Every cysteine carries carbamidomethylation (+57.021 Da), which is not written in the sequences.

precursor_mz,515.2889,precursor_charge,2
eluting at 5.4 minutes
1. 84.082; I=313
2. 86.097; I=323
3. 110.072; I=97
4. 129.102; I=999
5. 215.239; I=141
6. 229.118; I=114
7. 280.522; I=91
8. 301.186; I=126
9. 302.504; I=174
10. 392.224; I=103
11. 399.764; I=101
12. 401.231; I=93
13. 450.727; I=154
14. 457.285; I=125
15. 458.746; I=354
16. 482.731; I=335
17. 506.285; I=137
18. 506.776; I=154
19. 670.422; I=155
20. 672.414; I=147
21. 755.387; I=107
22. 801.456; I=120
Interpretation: IDESKRPGK (confidence 0.99)
PTMs: none
Cleavages seen: 5 of 8
Neutral mass: 1028.563 Da
Order taken from the database: S4-K5, P7-K9
Ions assigned:
m/z 84.082: Imm-K-NH3
m/z 86.097: Imm-L/I
m/z 129.102: y1-H2O
m/z 229.118: b2
m/z 301.186: y3
m/z 392.224: y7-H2O²⁺
m/z 401.231: y7²⁺
m/z 457.285: y4
m/z 458.746: y8²⁺
m/z 506.285: precursor-H2O²⁺
m/z 506.776: precursor-NH3²⁺
m/z 672.414: y6
m/z 801.456: y7

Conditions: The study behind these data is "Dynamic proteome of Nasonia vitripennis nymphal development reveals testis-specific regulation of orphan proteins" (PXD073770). Biological source: Nasonia vitripennis. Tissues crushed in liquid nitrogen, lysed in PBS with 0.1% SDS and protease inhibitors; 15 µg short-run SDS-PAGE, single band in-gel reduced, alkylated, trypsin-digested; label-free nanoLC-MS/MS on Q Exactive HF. Proteolysis: trypsin. Spectra were acquired on Q Exactive HF.